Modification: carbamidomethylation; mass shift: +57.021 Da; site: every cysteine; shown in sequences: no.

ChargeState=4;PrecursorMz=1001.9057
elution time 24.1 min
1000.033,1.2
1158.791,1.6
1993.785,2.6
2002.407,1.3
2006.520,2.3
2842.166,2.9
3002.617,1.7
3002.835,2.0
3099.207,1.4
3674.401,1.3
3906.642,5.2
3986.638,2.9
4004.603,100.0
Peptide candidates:
1. (pyro)-QGEDLAHVQHPTGAGPHAQEEDSQEEEEEDEEAAS(ph)R, 25%
2. VTDYSSSSEESESSEEEEEDGESETHDGTVAVSDIPR, 20%
3. (pyro)-QGEDLAHVQHPTGAGPHAQEEDS(ph)QEEEEEDEEAASR, 10%
Measured neutral mass: 4003.594 Da
Peak identities (best match):
- precursor, 4004.603

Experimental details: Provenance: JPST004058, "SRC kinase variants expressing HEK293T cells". Sample from Homo sapiens. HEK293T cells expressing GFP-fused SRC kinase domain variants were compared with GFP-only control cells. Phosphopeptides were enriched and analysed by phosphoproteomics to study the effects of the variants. Conditions of this sample: strain: HEK293T; material: cell lysate; extract: TiO2 phosphopeptide enrichment; genotype: GFP only (control). Enzyme: trypsin.